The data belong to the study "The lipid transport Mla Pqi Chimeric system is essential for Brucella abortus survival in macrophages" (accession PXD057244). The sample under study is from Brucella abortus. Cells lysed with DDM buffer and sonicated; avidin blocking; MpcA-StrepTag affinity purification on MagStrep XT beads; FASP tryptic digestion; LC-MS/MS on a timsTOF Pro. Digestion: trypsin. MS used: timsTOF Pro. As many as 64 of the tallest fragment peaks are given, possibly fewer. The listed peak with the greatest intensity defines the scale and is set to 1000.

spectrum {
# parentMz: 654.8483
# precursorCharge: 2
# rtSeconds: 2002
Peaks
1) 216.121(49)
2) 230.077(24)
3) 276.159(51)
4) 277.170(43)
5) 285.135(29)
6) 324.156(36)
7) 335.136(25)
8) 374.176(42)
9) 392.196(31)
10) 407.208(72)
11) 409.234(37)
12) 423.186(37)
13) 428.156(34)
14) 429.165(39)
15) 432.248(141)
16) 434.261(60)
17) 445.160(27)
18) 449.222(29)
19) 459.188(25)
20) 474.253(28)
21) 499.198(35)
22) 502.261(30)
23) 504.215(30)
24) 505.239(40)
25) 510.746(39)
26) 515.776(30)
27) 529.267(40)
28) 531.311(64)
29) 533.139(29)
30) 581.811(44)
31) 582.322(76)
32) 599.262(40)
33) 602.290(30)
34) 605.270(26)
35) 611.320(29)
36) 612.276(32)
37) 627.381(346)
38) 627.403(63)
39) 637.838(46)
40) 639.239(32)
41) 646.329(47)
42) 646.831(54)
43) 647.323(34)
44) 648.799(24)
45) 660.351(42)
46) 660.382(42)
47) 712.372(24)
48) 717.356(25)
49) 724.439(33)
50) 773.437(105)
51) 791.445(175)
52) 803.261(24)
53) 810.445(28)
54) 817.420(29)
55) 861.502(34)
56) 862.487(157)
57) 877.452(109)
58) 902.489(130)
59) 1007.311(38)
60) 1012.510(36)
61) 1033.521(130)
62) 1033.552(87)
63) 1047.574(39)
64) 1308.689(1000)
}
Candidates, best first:
1) FKMELEVPTSK | confident
Modifications: none
Calculated monoisotopic mass: 1307.6795 Da
Mass error: +1.9 ppm
Bond coverage: 6 of 10
Source protein: Transcription termination factor Rho (rho, Q57AJ4)
Protein positions: 148-158
Order not shown by the fragments: F1-K2, P8-K11
Peak labels: prec (1308.689); y4 (432.248); y8 (902.489); y9 (1033.521); b7 (877.452); y7 (773.437); b3 (407.208); y5 (531.311); prec-NH3²⁺ isotope (646.831); prec-NH3²⁺ (646.329); y6 (660.351); b9-H2O²⁺ (529.267)